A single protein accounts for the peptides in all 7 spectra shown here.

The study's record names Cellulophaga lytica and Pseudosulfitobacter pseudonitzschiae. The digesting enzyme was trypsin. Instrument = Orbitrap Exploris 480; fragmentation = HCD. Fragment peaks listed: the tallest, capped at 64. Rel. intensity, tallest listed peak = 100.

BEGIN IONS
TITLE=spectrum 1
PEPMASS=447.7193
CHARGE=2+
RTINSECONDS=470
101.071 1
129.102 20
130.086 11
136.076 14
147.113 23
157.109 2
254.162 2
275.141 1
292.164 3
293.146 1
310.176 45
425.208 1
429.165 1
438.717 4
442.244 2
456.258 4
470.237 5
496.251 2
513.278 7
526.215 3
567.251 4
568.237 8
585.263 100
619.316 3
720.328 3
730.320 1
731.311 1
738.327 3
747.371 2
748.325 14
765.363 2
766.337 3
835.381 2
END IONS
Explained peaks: y1 = 147.113, y2 = 310.176, y3 = 425.208, y6 = 738.327, b2 = 254.162, b4 = 470.237, b5 = 585.263, b6 = 748.325, y1-H2O = 129.102, y1-NH3 = 130.086, y2-H2O = 292.164, y2-NH3 = 293.146, y6-H2O = 720.328, b5-H2O = 567.251, b5-NH3 = 568.237, b6-H2O = 730.320, a4 = 442.244, precursor-H2O++ = 438.717, int PSED = 429.165, Y immonium = 136.076
First choice: RPSEDYK (near certain, 99%)

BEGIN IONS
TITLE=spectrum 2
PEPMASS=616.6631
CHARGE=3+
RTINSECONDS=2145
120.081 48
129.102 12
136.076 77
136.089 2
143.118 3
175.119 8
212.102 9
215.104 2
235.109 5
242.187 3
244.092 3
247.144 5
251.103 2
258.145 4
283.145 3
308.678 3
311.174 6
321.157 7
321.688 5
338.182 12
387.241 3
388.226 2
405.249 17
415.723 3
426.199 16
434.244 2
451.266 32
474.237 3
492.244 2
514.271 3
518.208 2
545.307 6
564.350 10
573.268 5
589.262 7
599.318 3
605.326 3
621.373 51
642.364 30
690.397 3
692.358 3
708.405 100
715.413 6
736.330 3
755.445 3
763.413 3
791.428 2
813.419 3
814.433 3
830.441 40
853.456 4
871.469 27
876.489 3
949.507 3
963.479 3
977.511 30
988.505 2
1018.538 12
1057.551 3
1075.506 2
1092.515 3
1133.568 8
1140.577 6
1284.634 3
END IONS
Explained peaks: y1 = 175.119, y2 = 338.182, y3 = 451.266, y4 = 564.350, y5 = 621.373, y6 = 708.405, y7 = 871.469, y8 = 1018.538, y9 = 1133.568, b2 = 242.187, b3 = 405.249, b5++ = 308.678, b6 = 715.413, b7 = 830.441, b7++ = 415.723, b8 = 977.511, b9 = 1140.577, b11 = 1284.634, y2-NH3 = 321.157, y3-NH3 = 434.244, y6-H2O = 690.397, y7-H2O = 853.456, b3-H2O = 387.241, b3-NH3 = 388.226, b5-NH3 = 599.318, b7-NH3 = 813.419, int PN = 212.102, int VD = 215.104, int YS = 251.103, int SGI = 258.145, int PNV = 311.174, int PNVD = 426.199, int YPNV = 474.237, int PNVDF = 573.268, int PNVDFY = 736.330, F immonium = 120.081, Y immonium = 136.076
First choice: KLYPNVDFYSGIIYR (near certain, 99%)
Likely co-fragmented peptide: DKFTISVGDELPPGIMK/3 at m/z 616.33, with b4 = 492.244, b5 = 605.326, y6 = 642.364, b6 = 692.358, y7 = 755.445, b7 = 791.428, b9 = 963.479, b10 = 1092.515

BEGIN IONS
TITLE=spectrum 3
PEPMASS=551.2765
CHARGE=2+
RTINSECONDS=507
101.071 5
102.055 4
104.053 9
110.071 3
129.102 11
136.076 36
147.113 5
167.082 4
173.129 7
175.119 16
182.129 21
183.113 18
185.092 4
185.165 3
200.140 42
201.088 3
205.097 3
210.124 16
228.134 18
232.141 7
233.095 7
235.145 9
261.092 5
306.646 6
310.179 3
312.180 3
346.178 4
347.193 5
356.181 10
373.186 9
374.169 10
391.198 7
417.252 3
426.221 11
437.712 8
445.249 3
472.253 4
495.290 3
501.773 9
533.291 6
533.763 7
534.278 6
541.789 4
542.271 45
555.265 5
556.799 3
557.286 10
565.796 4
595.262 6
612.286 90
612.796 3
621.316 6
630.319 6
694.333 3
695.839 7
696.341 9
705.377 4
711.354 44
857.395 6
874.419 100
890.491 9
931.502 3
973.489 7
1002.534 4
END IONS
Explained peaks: y1 = 175.119, y2 = 312.180, y3 = 426.221, y4 = 555.265, y5 = 612.286, y5++ = 306.646, y6 = 711.354, y6++ = 356.181, y7 = 874.419, y7++ = 437.712, y8 = 973.489, b2 = 228.134, b3 = 391.198, y5-NH3 = 595.262, y6-NH3 = 694.333, y7-NH3 = 857.395, b2-H2O = 210.124, b3-H2O = 373.186, b3-NH3 = 374.169, b4-H2O = 472.253, a1 = 101.071, a2 = 200.140, precursor-H2O++ = 542.271, E immonium = 102.055, H immonium = 110.071, Y immonium = 136.076
First choice: QVYVGENHR (near certain, 99%)

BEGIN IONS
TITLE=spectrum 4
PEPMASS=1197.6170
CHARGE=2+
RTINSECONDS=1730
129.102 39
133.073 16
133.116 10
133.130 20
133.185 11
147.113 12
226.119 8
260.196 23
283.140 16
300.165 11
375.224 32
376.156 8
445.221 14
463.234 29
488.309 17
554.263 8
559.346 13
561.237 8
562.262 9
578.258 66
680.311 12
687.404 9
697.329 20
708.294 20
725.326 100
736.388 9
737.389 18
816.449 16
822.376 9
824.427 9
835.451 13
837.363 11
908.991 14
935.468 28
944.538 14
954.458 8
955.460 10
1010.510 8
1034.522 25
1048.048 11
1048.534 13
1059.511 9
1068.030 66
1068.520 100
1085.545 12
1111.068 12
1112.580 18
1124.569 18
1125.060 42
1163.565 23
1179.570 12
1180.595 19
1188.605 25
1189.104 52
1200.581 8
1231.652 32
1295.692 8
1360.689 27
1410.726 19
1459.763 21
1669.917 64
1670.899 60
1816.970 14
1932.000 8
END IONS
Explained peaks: y1 = 147.113, y2 = 260.196, y3 = 375.224, y4 = 488.309, y5 = 559.346, y6 = 687.404, y7 = 816.449, y8 = 944.538, y11 = 1231.652, y12 = 1360.689, y13 = 1459.763, y15 = 1669.917, y15++ = 835.451, y16 = 1816.970, y16++ = 908.991, y17 = 1932.000, y18++ = 1048.048, b3 = 300.165, b4 = 463.234, b5 = 578.258, b6 = 725.326, b7 = 822.376, b8 = 935.468, b9 = 1034.522, b10 = 1163.565, b18++ = 1010.510, b19++ = 1068.030, b20++ = 1124.569, y1-H2O = 129.102, b3-NH3 = 283.140, b4-H2O = 445.221, b5-NH3 = 561.237, b6-NH3 = 708.294, b19-NH3++ = 1059.511, a6 = 697.329, precursor-H2O++ = 1188.605, precursor-NH3++ = 1189.104, int KYDF = 554.263
First choice: GNKYDFPIVEGTEKEQAIDIK (near certain, 99%)

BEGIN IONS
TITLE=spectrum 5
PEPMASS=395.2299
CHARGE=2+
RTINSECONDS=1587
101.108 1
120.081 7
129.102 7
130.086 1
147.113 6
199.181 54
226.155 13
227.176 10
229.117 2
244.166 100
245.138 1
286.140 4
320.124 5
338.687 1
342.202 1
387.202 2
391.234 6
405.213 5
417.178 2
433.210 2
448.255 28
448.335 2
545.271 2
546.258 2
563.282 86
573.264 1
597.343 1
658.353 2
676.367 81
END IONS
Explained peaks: y1 = 147.113, y2 = 244.166, y3 = 391.234, y4 = 448.255, y5 = 563.282, y6 = 676.367, y6++ = 338.687, b2 = 227.176, b3 = 342.202, y1-H2O = 129.102, y1-NH3 = 130.086, y2-H2O = 226.155, y5-H2O = 545.271, y5-NH3 = 546.258, y6-H2O = 658.353, a2 = 199.181, int LD = 229.117, int LDG = 286.140, int DGF = 320.124, int DGFP = 417.178, int LDGF = 433.210, K immonium = 101.108, F immonium = 120.081
First choice: ILDGFPK (near certain, 99%)

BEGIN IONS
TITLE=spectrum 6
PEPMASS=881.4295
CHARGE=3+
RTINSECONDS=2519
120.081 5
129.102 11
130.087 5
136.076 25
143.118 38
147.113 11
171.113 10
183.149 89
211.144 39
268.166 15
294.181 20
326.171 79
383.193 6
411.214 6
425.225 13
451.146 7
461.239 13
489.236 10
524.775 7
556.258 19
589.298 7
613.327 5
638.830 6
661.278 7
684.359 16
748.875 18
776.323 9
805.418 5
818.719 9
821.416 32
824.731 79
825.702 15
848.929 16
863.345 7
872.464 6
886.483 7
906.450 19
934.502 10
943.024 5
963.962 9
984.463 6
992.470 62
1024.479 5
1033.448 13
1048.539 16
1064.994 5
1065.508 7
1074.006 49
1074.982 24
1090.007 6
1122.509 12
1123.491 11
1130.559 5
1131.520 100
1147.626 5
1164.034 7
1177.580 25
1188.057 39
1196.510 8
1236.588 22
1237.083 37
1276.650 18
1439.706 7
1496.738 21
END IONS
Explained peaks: y1 = 147.113, y2 = 294.181, y3 = 425.225, y4 = 556.258, y5 = 684.359, y6 = 821.416, y6++ = 411.214, y7 = 934.502, y8 = 1048.539, y8++ = 524.775, y9 = 1177.580, y9++ = 589.298, y10 = 1276.650, y10++ = 638.830, y11 = 1439.706, y12 = 1496.738, y12++ = 748.875, y13++ = 805.418, y14++ = 848.929, y15++ = 906.450, y16++ = 963.962, y17++ = 992.470, y18++ = 1074.006, y19++ = 1131.520, y20++ = 1188.057, y21++ = 1236.588, y21+++ = 824.731, b2 = 171.113, b3 = 268.166, b10 = 1033.448, y1-H2O = 129.102, y1-NH3 = 130.087, y18-H2O++ = 1064.994, y19-H2O++ = 1122.509, a2 = 143.118, int LP-CO = 183.149, int LP = 211.144, int PLD = 326.171, int DYGD = 451.146, int PLDY = 489.236, F immonium = 120.081, Y immonium = 136.076, y21++ isotope = 1237.083
First choice: GLPLDYGDDSLGYVENIHKMMFK (near certain, 99%)

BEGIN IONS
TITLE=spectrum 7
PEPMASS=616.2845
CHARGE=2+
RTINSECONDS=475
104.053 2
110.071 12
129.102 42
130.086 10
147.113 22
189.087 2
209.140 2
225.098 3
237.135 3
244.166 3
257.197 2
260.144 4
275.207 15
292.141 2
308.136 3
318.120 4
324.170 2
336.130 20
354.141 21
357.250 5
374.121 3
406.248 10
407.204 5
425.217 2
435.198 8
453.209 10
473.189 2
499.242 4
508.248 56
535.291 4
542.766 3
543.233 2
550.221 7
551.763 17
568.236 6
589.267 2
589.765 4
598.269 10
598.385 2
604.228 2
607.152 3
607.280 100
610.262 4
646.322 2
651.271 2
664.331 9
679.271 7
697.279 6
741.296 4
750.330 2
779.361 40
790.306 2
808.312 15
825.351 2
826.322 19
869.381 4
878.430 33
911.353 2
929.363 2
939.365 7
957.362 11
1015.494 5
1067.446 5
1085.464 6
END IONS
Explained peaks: y1 = 147.113, y2 = 275.207, y3 = 406.248, y4 = 535.291, y5 = 664.331, y6 = 779.361, y7 = 878.430, y8 = 1015.494, y8++ = 508.248, y9++ = 551.763, b3 = 354.141, b4 = 453.209, b5 = 568.236, b6 = 697.279, b7 = 826.322, b8 = 957.362, b9 = 1085.464, b9++ = 543.233, y1-H2O = 129.102, y1-NH3 = 130.086, y2-H2O = 257.197, y5-H2O = 646.322, y8-H2O++ = 499.242, b3-H2O = 336.130, b4-H2O = 435.198, b5-H2O = 550.221, b6-H2O = 679.271, b7-H2O = 808.312, b9-H2O = 1067.446, a2 = 189.087, a4 = 425.217, a8 = 929.363, precursor-H2O++ = 607.280, int HV-CO = 209.140, int SH = 225.098, int HV = 237.135, int MK = 260.144, int DEE = 374.121, int VDEE = 473.189, M immonium = 104.053, H immonium = 110.071
First choice: ESHVDEEMKK (near certain, 99%)

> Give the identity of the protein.
Citrate synthase (Celly_2176, F0RF22, Cellulophaga lytica).

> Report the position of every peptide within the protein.
GNKYDFPIVEGTEKEQAIDIK (11-31), ESHVDEEMKK (110-119), ILDGFPK (120-126), GLPLDYGDDSLGYVENIHKMMFK (181-203), RPSEDYK (204-210), KLYPNVDFYSGIIYR (357-371), QVYVGENHR (411-419).

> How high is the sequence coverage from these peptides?
92 of its 427 residues (22%).